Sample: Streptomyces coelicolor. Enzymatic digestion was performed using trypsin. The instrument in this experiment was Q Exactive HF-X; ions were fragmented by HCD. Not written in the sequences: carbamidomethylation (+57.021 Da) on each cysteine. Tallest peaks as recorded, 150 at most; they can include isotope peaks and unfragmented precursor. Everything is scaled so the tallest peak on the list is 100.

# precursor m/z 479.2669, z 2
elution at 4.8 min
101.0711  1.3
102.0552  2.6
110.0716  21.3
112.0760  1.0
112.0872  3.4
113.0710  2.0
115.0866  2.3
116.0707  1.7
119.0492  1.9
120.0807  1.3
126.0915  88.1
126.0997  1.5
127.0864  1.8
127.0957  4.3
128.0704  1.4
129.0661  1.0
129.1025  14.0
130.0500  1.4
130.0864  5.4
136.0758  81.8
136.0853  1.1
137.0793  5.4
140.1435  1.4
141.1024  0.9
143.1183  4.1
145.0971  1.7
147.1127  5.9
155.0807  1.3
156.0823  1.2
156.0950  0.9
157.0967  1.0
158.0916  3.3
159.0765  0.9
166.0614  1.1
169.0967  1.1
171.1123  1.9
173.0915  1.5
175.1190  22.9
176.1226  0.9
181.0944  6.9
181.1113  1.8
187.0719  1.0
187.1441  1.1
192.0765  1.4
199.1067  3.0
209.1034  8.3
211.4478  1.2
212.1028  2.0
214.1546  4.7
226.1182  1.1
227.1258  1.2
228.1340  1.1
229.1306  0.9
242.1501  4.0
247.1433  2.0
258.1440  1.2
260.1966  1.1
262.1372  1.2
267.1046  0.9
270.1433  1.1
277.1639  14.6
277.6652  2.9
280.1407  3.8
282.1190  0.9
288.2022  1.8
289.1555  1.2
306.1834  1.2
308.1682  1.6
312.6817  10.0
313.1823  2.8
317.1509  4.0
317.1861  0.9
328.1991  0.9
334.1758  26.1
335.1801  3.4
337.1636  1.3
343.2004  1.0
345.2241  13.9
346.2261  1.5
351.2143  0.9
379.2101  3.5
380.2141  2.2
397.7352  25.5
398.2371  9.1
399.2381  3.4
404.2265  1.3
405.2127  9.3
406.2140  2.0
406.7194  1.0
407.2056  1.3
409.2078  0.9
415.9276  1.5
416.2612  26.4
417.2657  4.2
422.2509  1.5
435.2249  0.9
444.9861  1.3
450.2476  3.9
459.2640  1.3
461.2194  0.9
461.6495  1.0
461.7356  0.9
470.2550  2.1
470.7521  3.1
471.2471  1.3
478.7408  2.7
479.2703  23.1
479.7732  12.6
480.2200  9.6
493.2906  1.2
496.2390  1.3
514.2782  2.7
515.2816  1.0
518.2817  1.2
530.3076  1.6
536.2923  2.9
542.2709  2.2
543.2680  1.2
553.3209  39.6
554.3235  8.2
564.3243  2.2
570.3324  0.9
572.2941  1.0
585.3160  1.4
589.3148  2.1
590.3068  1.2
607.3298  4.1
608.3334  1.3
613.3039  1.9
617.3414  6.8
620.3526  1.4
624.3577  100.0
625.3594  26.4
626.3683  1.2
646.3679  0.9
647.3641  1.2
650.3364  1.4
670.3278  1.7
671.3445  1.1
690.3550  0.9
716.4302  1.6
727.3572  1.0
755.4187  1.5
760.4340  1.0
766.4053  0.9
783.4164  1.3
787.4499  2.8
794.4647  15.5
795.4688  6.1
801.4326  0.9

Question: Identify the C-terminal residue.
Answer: Arginine (R).

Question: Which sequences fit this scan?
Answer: YK(ac)AHAGLR (0.99)

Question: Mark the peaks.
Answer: 101.0711: int AG-CO, 110.0716: imm. H, 112.0872: imm. R-NH3, 126.0915: imm. K(ac)-NH3, 127.0957: imm. K(ac)-NH3 13C, 129.0661: int AG, 136.0758: imm. Y, 137.0793: imm. Y 13C, 143.1183: imm. K(ac), 158.0916: y1-NH3, 171.1123: int GL, 175.1190: y1, 176.1226: y1 13C, 209.1034: int AH, 214.1546: int K(ac)A-CO, 242.1501: int K(ac)A, 277.1639: y5++, 277.6652: y5++ 13C, 280.1407: int AHA, 288.2022: y2, 306.1834: a2, 312.6817: y6++, 313.1823: y6++ 13C, 317.1509: b2-NH3, 328.1991: y3-NH3, 334.1758: b2, 335.1801: b2 13C, 337.1636: int AHAG, 345.2241: y3, 346.2261: y3 13C, 379.2101: int K(ac)AH, 397.7352: y7++, 398.2371: y7++ 13C, 405.2127: b3, 406.2140: b3 13C, 416.2612: y4, 417.2657: y4 13C, 450.2476: int K(ac)AHA, 470.7521: p-NH3++, 514.2782: a4, 515.2816: a4 13C, 536.2923: y5-NH3, 542.2709: b4, 553.3209: y5, 554.3235: y5 13C, 585.3160: a5, 607.3298: y6-NH3, 608.3334: y6-NH3 13C, 613.3039: b5, 624.3577: y6, 625.3594: y6 13C, 626.3683: y6 13C2, 670.3278: b6, 755.4187: a7, 783.4164: b7, 794.4647: y7, 795.4688: y7 13C

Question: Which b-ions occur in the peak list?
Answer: b2, b3, b4, b5, b6 and b7.

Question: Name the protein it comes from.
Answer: Oxidoreductase (SCO2262, Q9RKR6), residues 228 to 235.

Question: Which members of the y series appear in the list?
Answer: y1, y2, y3, y4, y5, y6 and y7.

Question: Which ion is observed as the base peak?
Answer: m/z 624.3577 is due to y6, that is, the last 6 residues (AHAGLR), charge 1+.